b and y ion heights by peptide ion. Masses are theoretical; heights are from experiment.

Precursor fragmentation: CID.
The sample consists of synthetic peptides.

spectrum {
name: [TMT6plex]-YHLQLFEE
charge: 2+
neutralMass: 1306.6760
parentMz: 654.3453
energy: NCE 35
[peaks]
277.103 (Intensität 110) y2
386.221 (Intensität 280) b4²⁺
393.234 (Intensität 20) b1
424.171 (Intensität 70) y3
442.763 (Intensität 540) b5²⁺
458.232 (Intensität 10) y7²⁺
516.297 (Intensität 260) b6²⁺
530.292 (Intensität 80) b2
537.255 (Intensität 90) y4
580.819 (Intensität 1000) b7²⁺
643.377 (Intensität 120) b3
665.314 (Intensität 20) y5
771.435 (Intensität 200) b4
778.398 (Intensität 20) y6
884.519 (Intensität 290) b5
915.457 (Intensität 20) y7
1031.588 (Intensität 140) b6
1160.630 (Intensität 10) b7
}

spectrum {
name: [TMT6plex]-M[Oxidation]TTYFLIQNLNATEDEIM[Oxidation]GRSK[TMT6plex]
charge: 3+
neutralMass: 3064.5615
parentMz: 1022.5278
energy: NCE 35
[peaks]
376.276 (Intensität 500) y1
533.300 (Intensität 500) y7²⁺
975.991 (Intensität 500) y15²⁺
1115.601 (Intensität 500) b7
1345.654 (Intensität 1000) b21²⁺
}

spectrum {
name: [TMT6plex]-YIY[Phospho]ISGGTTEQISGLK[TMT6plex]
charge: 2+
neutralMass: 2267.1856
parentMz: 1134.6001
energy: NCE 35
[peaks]
376.276 (Intensität 580) y1
393.234 (Intensität 280) b1
489.360 (Intensität 120) y2
506.318 (Intensität 330) b2
546.381 (Intensität 240) y3
552.827 (Intensität 20) y8²⁺
603.351 (Intensität 20) y9²⁺
633.413 (Intensität 610) y4
660.372 (Intensität 30) y11²⁺
703.888 (Intensität 200) y12²⁺
746.497 (Intensität 380) y5
749.347 (Intensität 580) b3
760.430 (Intensität 90) y13²⁺
862.431 (Intensität 670) b4
874.556 (Intensität 530) y6
881.945 (Intensität 30) y14²⁺
938.487 (Intensität 50) y15²⁺
949.463 (Intensität 370) b5
1003.599 (Intensität 330) y7
1006.485 (Intensität 420) b6
1063.506 (Intensität 820) b7
1104.646 (Intensität 460) y8
1164.554 (Intensität 40) b8
1205.694 (Intensität 300) y9
1262.715 (Intensität 220) y10
1265.602 (Intensität 30) b9
1319.737 (Intensität 590) y11
1394.644 (Intensität 120) b10
1406.769 (Intensität 1000) y12
1519.853 (Intensität 320) y13
1522.703 (Intensität 250) b11
1635.787 (Intensität 430) b12
1722.819 (Intensität 50) b13
1762.883 (Intensität 300) y14
1779.840 (Intensität 60) b14
1875.967 (Intensität 320) y15
1892.924 (Intensität 340) b15
}

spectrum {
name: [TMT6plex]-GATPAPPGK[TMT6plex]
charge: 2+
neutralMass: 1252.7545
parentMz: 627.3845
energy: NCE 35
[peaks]
287.192 (Intensität 100) b1
314.205 (Intensität 80) y4²⁺
349.724 (Intensität 30) y5²⁺
358.229 (Intensität 340) b2
376.276 (Intensität 270) y1
398.250 (Intensität 60) y6²⁺
433.297 (Intensität 380) y2
448.774 (Intensität 30) y7²⁺
459.276 (Intensität 1000) b3
530.350 (Intensität 590) y3
556.329 (Intensität 70) b4
698.440 (Intensität 90) y5
724.419 (Intensität 70) b6
795.493 (Intensität 850) y6
878.493 (Intensität 120) b8
896.540 (Intensität 210) y7
967.577 (Intensität 80) y8
}

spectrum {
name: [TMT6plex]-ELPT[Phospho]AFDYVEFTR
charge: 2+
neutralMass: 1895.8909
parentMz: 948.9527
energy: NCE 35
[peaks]
359.213 (Intensität 210) b1
423.235 (Intensität 70) y3
472.297 (Intensität 440) b2
552.278 (Intensität 60) y4
569.350 (Intensität 50) b3
574.275 (Intensität 210) y9²⁺
651.346 (Intensität 90) y5
664.782 (Intensität 60) y10²⁺
713.308 (Intensität 70) y11²⁺
750.364 (Intensität 80) b4
769.850 (Intensität 60) y12²⁺
814.409 (Intensität 1000) y6
821.401 (Intensität 150) b5
929.436 (Intensität 130) y7
968.469 (Intensität 50) b6
1076.505 (Intensität 90) y8
1083.496 (Intensität 190) b7
1147.542 (Intensität 360) y9
1246.559 (Intensität 50) b8
1328.556 (Intensität 390) y10
1345.628 (Intensität 30) b9
1425.609 (Intensität 170) y11
1474.670 (Intensität 30) b10
1538.693 (Intensität 60) y12
1722.786 (Intensität 30) b12
}

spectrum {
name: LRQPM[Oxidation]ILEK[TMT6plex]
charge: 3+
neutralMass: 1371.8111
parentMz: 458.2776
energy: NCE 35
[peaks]
248.156 (Intensität 20) b4²⁺
253.163 (Intensität 30) y2²⁺
270.192 (Intensität 20) b2
309.705 (Intensität 120) y3²⁺
321.673 (Intensität 130) b5²⁺
366.247 (Intensität 40) y4²⁺
376.276 (Intensität 410) y1
378.215 (Intensität 420) b6²⁺
398.251 (Intensität 40) b3
434.757 (Intensität 770) b7²⁺
439.765 (Intensität 60) y5²⁺
488.291 (Intensität 60) y6²⁺
499.279 (Intensität 270) b8²⁺
505.318 (Intensität 1000) y2
552.320 (Intensität 30) y7²⁺
618.402 (Intensität 180) y3
630.371 (Intensität 10) y8²⁺
642.339 (Intensität 80) b5
731.486 (Intensität 20) y4
755.423 (Intensität 130) b6
868.507 (Intensität 20) b7
}

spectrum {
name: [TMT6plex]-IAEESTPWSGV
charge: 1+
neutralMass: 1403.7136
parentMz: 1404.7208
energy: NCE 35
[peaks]
414.291 (Intensität 40) b2
543.334 (Intensität 200) b3
545.272 (Intensität 70) y5
646.320 (Intensität 10) y6
672.377 (Intensität 410) b4
759.409 (Intensität 370) b5
860.456 (Intensität 1000) b6
862.394 (Intensität 10) y8
957.509 (Intensität 20) b7
1062.474 (Intensität 20) y10
1143.588 (Intensität 320) b8
1230.620 (Intensität 350) b9
1287.642 (Intensität 230) b10
}

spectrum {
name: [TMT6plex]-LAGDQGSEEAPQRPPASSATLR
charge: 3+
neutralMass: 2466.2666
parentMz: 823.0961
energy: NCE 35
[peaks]
343.254 (Intensität 75) b1
353.198 (Intensität 21) y7²⁺
401.725 (Intensität 21) y8²⁺
414.291 (Intensität 65) b2
450.251 (Intensität 11) y9²⁺
471.313 (Intensität 97) b3
528.301 (Intensität 365) y10²⁺
586.340 (Intensität 645) b4
592.331 (Intensität 11) y11²⁺
634.352 (Intensität 11) y6
640.857 (Intensität 247) y12²⁺
676.376 (Intensität 1000) y13²⁺
705.389 (Intensität 43) y7
714.398 (Intensität 86) b5
740.897 (Intensität 290) y14²⁺
771.420 (Intensität 140) b6
784.897 (Intensität 75) b13²⁺
802.442 (Intensität 269) y8
805.418 (Intensität 280) y15²⁺
848.934 (Intensität 54) y16²⁺
858.452 (Intensität 65) b7
877.445 (Intensität 43) y17²⁺
881.950 (Intensität 43) b15²⁺
899.495 (Intensität 86) y9
941.474 (Intensität 645) y18²⁺
987.494 (Intensität 151) b8
998.988 (Intensität 43) y19²⁺
1004.500 (Intensität 21) b18²⁺
1027.499 (Intensität 97) y20²⁺
1040.019 (Intensität 32) b19²⁺
1055.596 (Intensität 140) y10
1063.017 (Intensität 301) y21²⁺
1116.537 (Intensität 365) b9
1147.085 (Intensität 280) b21²⁺
1183.654 (Intensität 11) y11
1187.574 (Intensität 290) b10
1280.707 (Intensität 21) y12
1284.627 (Intensität 21) b11
1351.744 (Intensität 11) y13
1412.686 (Intensität 97) b12
}

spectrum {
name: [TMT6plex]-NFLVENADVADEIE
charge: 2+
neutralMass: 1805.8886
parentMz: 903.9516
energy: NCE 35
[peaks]
261.145 (Intensität 19) y2
344.213 (Intensität 37) b1
491.282 (Intensität 74) b2
505.214 (Intensität 93) y4
576.251 (Intensität 241) y5
604.366 (Intensität 278) b3
675.320 (Intensität 74) y6
703.434 (Intensität 759) b4
790.346 (Intensität 130) y7
832.477 (Intensität 389) b5
861.384 (Intensität 93) y8
946.520 (Intensität 148) b6
975.427 (Intensität 167) y9
1017.557 (Intensität 370) b7
1104.469 (Intensität 370) y10
1132.584 (Intensität 259) b8
1203.538 (Intensität 167) y11
1231.652 (Intensität 1000) b9
1302.689 (Intensität 389) b10
1316.622 (Intensität 56) y12
1417.716 (Intensität 56) b11
1463.690 (Intensität 19) y13
1546.759 (Intensität 204) b12
}